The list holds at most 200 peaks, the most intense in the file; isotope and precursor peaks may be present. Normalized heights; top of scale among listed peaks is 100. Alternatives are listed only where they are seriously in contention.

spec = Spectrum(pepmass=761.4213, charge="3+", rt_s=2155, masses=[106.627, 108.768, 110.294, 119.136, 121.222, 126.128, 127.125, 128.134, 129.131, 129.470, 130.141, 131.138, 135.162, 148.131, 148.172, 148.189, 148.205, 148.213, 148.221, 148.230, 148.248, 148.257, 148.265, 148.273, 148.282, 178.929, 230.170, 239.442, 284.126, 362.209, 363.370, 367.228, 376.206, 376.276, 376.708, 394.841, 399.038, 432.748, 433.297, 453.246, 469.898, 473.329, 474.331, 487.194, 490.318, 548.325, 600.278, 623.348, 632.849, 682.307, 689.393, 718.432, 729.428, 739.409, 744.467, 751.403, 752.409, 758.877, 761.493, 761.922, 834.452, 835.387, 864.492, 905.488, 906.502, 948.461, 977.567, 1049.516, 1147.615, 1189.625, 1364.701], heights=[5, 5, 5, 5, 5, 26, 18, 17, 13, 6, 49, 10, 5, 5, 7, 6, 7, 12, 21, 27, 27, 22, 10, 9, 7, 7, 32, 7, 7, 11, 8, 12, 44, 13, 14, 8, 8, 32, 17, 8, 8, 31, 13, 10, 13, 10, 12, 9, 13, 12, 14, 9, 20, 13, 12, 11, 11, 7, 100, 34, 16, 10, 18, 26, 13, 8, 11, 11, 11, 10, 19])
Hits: {"[TMT6plex]-HQQQLLASPGSSTLDNK[TMT6plex]": "99%"}
Elemental formula: C92[13C]8H166N26[15N]2O32; Calculated monoisotopic mass: 2281.2432 Da; Mass error: -0.5 ppm; Matched intensity: 34%; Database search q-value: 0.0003; Source protein: Exportin-4 (XPO4, A0ABI7Z0J5); Location: 514-530; Precursor neutral mass: 2281.242 Da
Labelled peaks:
| m/z | ion |
|---|---|
| 126.128 | reporter ion |
| 127.125 | reporter ion |
| 128.134 | reporter ion |
| 129.131 | reporter ion |
| 130.141 | reporter ion |
| 131.138 | reporter ion |
| 230.170 | cleaved tag |
| 367.228 | b1 |
| 376.206 | b4(2+) |
| 376.276 | y1 |
| 376.708 | b4(2+) iso1 |
| 432.748 | b5(2+) |
| 490.318 | y2 |
| 623.348 | b3 |
| 718.432 | y4 |
| 751.403 | b4 |
| 864.492 | b5 |
| 977.567 | b6 |
| 1147.615 | y9 |

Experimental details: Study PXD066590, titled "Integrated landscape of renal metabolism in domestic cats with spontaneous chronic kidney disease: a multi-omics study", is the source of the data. Taxonomy: Felis catus. Recorded for this sample: material: kidney medulla. Proteins were digested with trypsin. Tandem mass spectra were obtained on Orbitrap Fusion Lumos.